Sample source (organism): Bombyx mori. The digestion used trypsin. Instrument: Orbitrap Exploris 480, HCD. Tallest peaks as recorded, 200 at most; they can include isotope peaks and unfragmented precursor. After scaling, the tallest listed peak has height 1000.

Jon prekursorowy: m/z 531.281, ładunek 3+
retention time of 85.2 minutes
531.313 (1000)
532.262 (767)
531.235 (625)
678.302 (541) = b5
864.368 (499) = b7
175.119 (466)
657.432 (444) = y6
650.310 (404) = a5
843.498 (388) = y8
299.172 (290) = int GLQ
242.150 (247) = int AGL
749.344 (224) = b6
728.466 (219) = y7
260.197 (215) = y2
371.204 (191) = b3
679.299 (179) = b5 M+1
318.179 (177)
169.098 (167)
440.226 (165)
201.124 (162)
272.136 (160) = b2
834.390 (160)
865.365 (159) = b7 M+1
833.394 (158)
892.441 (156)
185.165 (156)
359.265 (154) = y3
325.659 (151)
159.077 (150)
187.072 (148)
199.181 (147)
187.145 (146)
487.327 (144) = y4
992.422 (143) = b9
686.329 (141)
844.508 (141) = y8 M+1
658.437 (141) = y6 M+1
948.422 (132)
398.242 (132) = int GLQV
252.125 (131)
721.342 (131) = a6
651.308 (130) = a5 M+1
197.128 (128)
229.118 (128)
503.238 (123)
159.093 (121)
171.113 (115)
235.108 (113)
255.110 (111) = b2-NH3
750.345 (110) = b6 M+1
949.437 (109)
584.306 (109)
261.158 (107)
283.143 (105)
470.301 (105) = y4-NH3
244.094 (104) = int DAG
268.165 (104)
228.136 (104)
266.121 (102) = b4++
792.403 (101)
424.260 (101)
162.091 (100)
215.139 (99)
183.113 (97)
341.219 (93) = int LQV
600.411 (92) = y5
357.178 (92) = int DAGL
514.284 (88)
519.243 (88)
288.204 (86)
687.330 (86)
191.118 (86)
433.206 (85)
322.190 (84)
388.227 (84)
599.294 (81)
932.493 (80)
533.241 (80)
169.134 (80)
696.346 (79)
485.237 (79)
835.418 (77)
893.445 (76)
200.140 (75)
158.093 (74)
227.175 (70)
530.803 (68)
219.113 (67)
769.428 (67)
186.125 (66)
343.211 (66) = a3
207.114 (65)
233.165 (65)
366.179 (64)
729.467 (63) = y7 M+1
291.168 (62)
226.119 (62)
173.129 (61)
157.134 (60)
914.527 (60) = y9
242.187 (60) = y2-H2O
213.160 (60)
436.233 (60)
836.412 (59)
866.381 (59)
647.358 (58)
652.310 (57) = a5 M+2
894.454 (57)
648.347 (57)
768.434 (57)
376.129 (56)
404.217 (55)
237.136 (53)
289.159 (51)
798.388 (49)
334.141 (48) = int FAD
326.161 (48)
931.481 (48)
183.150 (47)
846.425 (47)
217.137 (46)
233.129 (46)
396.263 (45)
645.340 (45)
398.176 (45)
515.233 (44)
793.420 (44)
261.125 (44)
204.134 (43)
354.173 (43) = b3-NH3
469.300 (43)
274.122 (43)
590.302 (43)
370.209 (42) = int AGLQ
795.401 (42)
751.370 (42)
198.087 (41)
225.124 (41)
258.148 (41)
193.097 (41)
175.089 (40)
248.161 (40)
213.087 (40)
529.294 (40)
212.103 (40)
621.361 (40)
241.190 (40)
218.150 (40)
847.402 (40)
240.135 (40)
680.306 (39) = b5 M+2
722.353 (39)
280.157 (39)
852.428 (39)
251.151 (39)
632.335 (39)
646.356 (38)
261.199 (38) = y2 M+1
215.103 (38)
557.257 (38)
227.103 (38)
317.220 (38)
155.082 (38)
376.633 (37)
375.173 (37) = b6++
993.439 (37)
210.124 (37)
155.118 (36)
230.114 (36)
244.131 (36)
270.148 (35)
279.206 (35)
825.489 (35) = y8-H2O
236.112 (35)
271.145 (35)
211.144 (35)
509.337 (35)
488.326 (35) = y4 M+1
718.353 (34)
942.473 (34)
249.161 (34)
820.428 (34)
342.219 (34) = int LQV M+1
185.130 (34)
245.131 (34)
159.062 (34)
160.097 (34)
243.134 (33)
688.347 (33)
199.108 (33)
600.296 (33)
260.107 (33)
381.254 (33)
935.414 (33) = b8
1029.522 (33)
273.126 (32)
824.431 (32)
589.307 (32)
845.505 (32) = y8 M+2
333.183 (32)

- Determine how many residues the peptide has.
  Residue count: 14.

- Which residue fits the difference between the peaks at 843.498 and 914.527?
  The gap equals 71.029 and corresponds to alanine (A), which has a residue mass of 71.037.

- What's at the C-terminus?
  The residue is lysine (K).

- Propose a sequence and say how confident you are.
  {"DRVC(cam)FADAGLQVIK": "99%"}

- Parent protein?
  Nidogen (100286769, A0A8R2G7Q2), residues 1176 to 1189 (shared; other genes: 1).

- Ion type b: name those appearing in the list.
  b2, b3, b4, b5, b6, b7, b8 and b9.

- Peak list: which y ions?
  y2, y3, y4, y5, y6, y7, y8 and y9.